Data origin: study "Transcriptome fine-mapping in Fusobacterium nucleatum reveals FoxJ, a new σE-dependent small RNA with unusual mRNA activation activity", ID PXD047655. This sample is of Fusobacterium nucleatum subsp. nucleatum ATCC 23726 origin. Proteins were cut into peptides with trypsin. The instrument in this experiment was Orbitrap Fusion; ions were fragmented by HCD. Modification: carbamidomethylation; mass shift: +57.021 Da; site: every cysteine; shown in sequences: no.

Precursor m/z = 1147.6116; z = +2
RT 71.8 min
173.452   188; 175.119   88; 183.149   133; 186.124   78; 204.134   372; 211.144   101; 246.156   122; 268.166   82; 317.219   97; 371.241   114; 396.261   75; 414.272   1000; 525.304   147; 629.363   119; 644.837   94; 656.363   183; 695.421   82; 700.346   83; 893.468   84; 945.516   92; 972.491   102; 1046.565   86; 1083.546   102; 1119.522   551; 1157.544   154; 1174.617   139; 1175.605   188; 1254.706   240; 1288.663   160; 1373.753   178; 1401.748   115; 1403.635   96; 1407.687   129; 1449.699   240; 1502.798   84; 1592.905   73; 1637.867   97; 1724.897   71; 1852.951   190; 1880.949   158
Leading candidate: LTRPQVSYTQNITYSQPLGK
How sure: high, 99%
Mass error: +0.9 ppm | Bonds covered: 12 of 19 | From protein: BD-FAE-like domain-containing protein (HMPREF0397_0856, D5RCC1) | Residues: 30-49 | Species: Fusobacterium nucleatum | Order not fixed by the main ion series: L1-R3, P4-V6, S7-Y8, S15-Q16, G19-K20
Identified fragments: y2 = 204.13, y3 = 317.22, y4 = 414.27, y6 = 629.36, y8 = 893.47, b3 = 371.24, b6 = 695.42, b8 = 945.52, b9 = 1046.57, b10 = 1174.62, b11 = 1288.66, b11(2+) = 644.84, b12 = 1401.75, b13 = 1502.80, b16 = 1880.95, y2-H2O = 186.12, y4-H2O = 396.26, y5-NH3 = 525.30, a12 = 1373.75, a16 = 1852.95, internal PL-CO = 183.15, internal PL = 211.14, internal PLG = 268.17